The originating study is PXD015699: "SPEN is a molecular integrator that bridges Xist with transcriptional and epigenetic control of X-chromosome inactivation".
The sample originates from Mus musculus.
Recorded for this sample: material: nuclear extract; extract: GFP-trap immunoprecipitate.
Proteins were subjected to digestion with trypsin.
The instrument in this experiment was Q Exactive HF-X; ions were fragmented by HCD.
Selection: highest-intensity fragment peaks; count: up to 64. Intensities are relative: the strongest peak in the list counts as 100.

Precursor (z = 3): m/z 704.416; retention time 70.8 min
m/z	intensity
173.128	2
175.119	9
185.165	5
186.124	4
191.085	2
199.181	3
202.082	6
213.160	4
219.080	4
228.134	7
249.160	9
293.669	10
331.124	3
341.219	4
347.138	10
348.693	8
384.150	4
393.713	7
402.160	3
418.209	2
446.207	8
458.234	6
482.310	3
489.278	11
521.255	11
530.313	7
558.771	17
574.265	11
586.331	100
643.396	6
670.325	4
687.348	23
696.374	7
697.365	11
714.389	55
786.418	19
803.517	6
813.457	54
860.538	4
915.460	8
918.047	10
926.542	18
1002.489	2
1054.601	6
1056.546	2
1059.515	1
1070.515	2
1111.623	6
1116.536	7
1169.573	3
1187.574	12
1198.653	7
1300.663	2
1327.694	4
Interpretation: YIDNPKLRELLIIGGVAAR [very likely, 90%]
Bonds covered: 6 of 18; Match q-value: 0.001; Taxon: Mus musculus; Residues whose order the peaks leave open: Y1-I2, P5-I12, G14-A18
Assignments:
173.128	2	n/a
175.119	9	y1
185.165	5	n/a
186.124	4	n/a
191.085	2	n/a
199.181	3	n/a
202.082	6	n/a
213.160	4	n/a
219.080	4	n/a
228.134	7	n/a
249.160	9	a2
293.669	10	n/a
331.124	3	n/a
341.219	4	n/a
347.138	10	n/a
348.693	8	n/a
384.150	4	n/a
393.713	7	n/a
402.160	3	n/a
418.209	2	n/a
446.207	8	n/a
458.234	6	n/a
482.310	3	n/a
489.278	11	n/a
521.255	11	n/a
530.313	7	y6
558.771	17	n/a
574.265	11	n/a
586.331	100	n/a
643.396	6	y7
670.325	4	n/a
687.348	23	n/a
696.374	7	n/a
697.365	11	n/a
714.389	55	n/a
786.418	19	n/a
803.517	6	y15^2
813.457	54	n/a
860.538	4	y16^2
915.460	8	n/a
918.047	10	y17^2
926.542	18	n/a
1002.489	2	n/a
1054.601	6	n/a
1056.546	2	n/a
1059.515	1	n/a
1070.515	2	n/a
1111.623	6	n/a
1116.536	7	n/a
1169.573	3	n/a
1187.574	12	n/a
1198.653	7	n/a
1300.663	2	n/a
1327.694	4	n/a